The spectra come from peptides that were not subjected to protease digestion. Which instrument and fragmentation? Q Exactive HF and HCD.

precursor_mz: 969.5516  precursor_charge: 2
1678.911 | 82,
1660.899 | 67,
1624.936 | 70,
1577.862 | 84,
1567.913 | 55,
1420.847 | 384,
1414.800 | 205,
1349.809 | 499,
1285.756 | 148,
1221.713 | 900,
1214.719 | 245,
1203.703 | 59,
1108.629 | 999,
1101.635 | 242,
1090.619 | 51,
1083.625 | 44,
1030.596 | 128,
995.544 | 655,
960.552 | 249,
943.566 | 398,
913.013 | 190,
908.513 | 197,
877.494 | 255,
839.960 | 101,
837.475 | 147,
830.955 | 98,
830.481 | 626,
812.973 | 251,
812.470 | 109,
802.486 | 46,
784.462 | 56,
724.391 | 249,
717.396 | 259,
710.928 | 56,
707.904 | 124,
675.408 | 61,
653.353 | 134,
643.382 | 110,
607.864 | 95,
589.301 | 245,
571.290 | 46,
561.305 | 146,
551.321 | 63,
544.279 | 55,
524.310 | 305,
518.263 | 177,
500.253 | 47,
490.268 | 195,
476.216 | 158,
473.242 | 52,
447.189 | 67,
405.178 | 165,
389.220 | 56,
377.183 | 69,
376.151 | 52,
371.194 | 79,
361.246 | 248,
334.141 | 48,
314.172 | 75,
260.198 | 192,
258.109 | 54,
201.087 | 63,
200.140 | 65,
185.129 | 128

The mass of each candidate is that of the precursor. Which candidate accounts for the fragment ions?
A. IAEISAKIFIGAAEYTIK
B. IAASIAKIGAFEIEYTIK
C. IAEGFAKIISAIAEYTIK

C, IAEGFAKIISAIAEYTIK. Count of matched b and y ions: 20 for A, 14 for B and 40 for C.

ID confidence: confident
Peaks accounted for:
| m/z | ion |
|---|---|
| 185.13 | b2 |
| 200.14 | int(AK) |
| 201.09 | int(AE) |
| 258.11 | int(AEG) |
| 260.20 | y2 |
| 314.17 | b3 |
| 334.14 | int(EGF) |
| 361.25 | y3 |
| 371.19 | b4 |
| 405.18 | int(AEGF) |
| 490.27 | a5 |
| 500.25 | b5-H2O |
| 518.26 | b5 |
| 524.31 | y4 |
| 551.32 | b11++ |
| 561.31 | a6 |
| 571.29 | b6-H2O |
| 589.30 | b6 |
| 607.86 | b12++ |
| 643.38 | b13++ |
| 653.35 | y5 |
| 675.41 | y12++ |
| 707.90 | b14++ |
| 710.93 | y13++ |
| 717.40 | b7 |
| 724.39 | y6 |
| 784.46 | y14++ |
| 802.49 | a8 |
| 812.47 | b8-H2O |
| 812.97 | y15++ |
| 830.48 | b8 |
| 830.96 | b16-H2O++ |
| 837.48 | y7 |
| 839.96 | b16++ |
| 877.49 | y16++ |
| 908.51 | y8 |
| 913.01 | y17++ |
| 943.57 | b9 |
| 960.55 | precursor-H2O++ |
| 995.54 | y9 |
| 1030.60 | b10 |
| 1083.63 | b11-H2O |
| 1090.62 | y10-H2O |
| 1101.64 | b11 |
| 1108.63 | y10 |
| 1203.70 | y11-H2O |
| 1214.72 | b12 |
| 1221.71 | y11 |
| 1285.76 | b13 |
| 1349.81 | y12 |
| 1414.80 | b14 |
| 1420.85 | y13 |
| 1567.91 | y14 |
| 1577.86 | b15 |
| 1624.94 | y15 |
| 1660.90 | b16-H2O |
| 1678.91 | b16 |